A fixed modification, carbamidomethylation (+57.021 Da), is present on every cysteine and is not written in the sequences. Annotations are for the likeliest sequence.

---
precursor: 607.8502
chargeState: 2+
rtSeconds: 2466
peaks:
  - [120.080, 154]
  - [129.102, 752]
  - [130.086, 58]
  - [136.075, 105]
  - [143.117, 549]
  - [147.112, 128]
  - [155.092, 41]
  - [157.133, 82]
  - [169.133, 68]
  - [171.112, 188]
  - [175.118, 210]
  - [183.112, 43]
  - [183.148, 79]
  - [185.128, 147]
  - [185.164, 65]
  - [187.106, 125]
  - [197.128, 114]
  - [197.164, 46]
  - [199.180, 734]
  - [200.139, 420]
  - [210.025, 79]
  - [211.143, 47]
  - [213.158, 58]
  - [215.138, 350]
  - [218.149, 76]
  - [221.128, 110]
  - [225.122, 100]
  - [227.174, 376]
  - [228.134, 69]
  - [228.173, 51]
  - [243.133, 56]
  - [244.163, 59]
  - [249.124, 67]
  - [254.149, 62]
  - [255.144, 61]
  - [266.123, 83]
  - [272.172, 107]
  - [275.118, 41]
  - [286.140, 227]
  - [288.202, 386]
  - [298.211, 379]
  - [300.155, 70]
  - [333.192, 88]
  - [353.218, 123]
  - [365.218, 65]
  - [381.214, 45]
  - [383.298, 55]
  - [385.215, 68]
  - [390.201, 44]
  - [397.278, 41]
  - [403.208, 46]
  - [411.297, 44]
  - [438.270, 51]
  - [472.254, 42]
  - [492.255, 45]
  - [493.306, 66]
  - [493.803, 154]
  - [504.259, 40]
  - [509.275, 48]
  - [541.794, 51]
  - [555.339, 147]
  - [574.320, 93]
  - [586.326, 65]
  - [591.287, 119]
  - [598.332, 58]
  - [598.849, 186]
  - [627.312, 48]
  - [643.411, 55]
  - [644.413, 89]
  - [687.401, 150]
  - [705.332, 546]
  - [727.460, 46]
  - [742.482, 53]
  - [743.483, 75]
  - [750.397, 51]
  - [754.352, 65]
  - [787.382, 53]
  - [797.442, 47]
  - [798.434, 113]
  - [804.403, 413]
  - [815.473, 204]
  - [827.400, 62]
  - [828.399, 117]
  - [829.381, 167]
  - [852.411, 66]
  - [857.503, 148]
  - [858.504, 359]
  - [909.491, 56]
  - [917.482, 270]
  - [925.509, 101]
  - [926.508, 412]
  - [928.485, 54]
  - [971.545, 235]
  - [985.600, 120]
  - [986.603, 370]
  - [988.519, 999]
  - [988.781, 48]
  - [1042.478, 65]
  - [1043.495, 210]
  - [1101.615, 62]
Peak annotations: 175.118 y1 | 199.180 a2 | 227.174 b2 | 255.144 y2-NH3 | 272.172 y2 | 298.211 b3 | 383.298 a4 | 397.278 internal IALV | 403.208 y3 | 411.297 b4 | 504.259 y4 | 591.287 y5 | 598.849 precursor-H2O++ | 705.332 y6 | 787.382 y7-NH3 | 804.403 y7 | 917.482 y8 | 925.509 b9-H2O | 926.508 b9-NH3 | 988.519 y9 | 1101.615 y10
Peptide: IIALVNSTMPR (0.99)
Elemental formula: C53H95N15O15S
Mass error: +0.5 ppm
Protein's organism: Caenorhabditis elegans
Order taken from the database: none

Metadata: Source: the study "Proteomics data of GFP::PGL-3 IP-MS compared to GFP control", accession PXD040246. Sample from Caenorhabditis elegans. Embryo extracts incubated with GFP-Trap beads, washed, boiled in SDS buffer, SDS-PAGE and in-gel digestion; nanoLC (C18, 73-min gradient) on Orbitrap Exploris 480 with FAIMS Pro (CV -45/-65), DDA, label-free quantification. The enzyme used for digestion was trypsin. Fragmentation was carried out by HCD, with Orbitrap Exploris 480 as the instrument.